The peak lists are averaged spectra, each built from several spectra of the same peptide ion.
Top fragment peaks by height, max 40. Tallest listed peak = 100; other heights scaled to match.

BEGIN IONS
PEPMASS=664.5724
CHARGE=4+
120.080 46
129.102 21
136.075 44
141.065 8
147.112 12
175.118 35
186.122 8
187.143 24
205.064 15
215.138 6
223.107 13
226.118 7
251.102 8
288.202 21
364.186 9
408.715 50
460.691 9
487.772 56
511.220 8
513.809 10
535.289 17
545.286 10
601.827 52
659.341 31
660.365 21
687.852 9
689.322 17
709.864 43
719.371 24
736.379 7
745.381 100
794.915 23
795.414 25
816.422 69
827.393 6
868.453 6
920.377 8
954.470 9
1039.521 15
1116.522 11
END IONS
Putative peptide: M[Oxidation]GSNDKVGDFVATDLDTGRPSTTVR
Assignment confidence: high, 99%
Competing matches: none
Mods: oxidation on M1; Calculated mass: 2654.2606 Da; Source protein: Desmoglein-1 (DSG1, Q02413); Residues: 398-422; Organism: Homo sapiens; Stretches of unproven order: M1-G2, S3-V7, G8-D9, T17-R19, P20-V24
Peak assignments: 745.381: y14++, 487.772: y9++, 601.827: y11++, 120.080: immonium F, 709.864: y13++, 175.118: y1, 659.341: y12++, 795.414: y15++ isotope, 794.915: y15++, 660.365: y6, 205.064: b2, 545.286: y10++, 460.691: b9++, 954.470: y18++, 920.377: b9, 141.065: b2-CH4SO, 736.379: y14-H2O++, 868.453: y16++

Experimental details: Sample origin: Homo sapiens. The data were collected using HCD fragmentation.